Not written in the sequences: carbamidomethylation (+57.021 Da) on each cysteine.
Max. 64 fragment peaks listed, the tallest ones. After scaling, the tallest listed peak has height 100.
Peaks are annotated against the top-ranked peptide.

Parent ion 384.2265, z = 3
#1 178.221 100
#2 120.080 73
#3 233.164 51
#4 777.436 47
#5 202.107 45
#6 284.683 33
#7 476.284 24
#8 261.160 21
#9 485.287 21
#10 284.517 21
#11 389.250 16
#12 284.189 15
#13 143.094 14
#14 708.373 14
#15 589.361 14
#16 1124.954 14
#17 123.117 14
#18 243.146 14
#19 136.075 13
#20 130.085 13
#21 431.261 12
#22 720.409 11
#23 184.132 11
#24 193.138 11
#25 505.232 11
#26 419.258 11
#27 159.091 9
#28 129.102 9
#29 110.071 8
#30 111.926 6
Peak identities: y2 = 389.250, y3 = 476.284, y4 = 589.361, y5 = 720.409, y6 = 777.436, b2 = 261.160, b4 = 431.261, y1-H2O = 129.102, y1-NH3 = 130.085, b2-H2O = 243.146, a2 = 233.164, immonium F = 120.080
Candidate: LFIGMISK(+114.04)K [99%]
PTMs: a diglycine remnant of ubiquitin on K8
Monoisotopic mass: 1149.6580 Da
Matched intensity: 45%
Order not shown by the fragments: L1-F2, K8-K9

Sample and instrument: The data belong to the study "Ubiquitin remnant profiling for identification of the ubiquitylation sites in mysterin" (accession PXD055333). Derived from Homo sapiens. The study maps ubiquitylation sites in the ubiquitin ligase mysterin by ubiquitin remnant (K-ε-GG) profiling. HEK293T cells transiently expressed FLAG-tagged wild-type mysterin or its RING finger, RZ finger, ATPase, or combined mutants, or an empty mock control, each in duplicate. Sample conditions: strain: HEK293T; material: cells; extract: K-ε-GG ubiquitin remnant peptide enrichment. Digestion was done with trypsin. The peptide ions were fragmented by HCD; the mass spectrometer was Orbitrap Fusion Lumos.